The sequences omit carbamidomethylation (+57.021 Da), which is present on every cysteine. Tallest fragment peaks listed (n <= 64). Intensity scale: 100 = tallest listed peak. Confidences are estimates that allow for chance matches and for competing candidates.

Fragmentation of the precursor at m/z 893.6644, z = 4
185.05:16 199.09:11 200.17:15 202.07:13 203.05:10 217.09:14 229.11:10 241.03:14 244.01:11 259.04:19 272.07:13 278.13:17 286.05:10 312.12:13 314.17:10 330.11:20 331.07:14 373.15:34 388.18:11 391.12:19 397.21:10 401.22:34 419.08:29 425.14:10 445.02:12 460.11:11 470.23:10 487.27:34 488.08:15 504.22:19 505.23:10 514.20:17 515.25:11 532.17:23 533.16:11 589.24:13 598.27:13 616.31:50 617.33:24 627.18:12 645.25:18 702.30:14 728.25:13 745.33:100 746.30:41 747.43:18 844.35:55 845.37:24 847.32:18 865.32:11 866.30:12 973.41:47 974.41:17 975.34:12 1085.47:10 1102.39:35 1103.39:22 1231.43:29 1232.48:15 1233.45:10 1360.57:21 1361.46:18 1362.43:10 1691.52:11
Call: SDSEIIGYALDTLYNIISNEEEEEVEENSTR[+10.0083], 99%
Formula: C144[13C]6H233N33[15N]4O63
Monoisotopic mass: 3570.6249 Da
Bonds covered: 16 of 30
From protein: General vesicular transport factor p115 (USO1, O60763)
Precursor neutral mass: 3570.628 Da
Order taken from the database: S1-E4, A9-E20
Explained peaks:
| m/z | ion |
|---|---|
| 185.05 | y1 |
| 272.07 | b3-H2O |
| 286.05 | y2 |
| 373.15 | y3 |
| 391.12 | a4 |
| 419.08 | b4 |
| 470.23 | y4-NH3 |
| 487.27 | y4 |
| 504.22 | a5 |
| 514.20 | b5-H2O |
| 532.17 | b5 |
| 598.27 | y5-H2O |
| 616.31 | y5 |
| 617.33 | y5 M+1 |
| 627.18 | b6-H2O |
| 645.25 | b6 |
| 702.30 | b7 |
| 728.25 | y6-NH3 |
| 745.33 | y6 |
| 746.30 | y6 M+1 |
| 844.35 | y7 |
| 845.37 | y7 M+1 |
| 847.32 | b8-H2O |
| 865.32 | b8 |
| 973.41 | y8 |
| 974.41 | y8 M+1 |
| 1085.47 | y9-NH3 |
| 1102.39 | y9 |
| 1103.39 | y9 M+1 |
| 1231.43 | y10 |
| 1232.48 | y10 M+1 |
| 1360.57 | y11 |
| 1361.46 | y11 M+1 |

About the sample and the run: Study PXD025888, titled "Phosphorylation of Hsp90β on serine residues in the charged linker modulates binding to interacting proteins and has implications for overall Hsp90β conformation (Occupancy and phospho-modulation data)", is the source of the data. Organism of origin: Homo sapiens. The instrument was Orbitrap Fusion. Fragment tolerance: 0.5 m/z.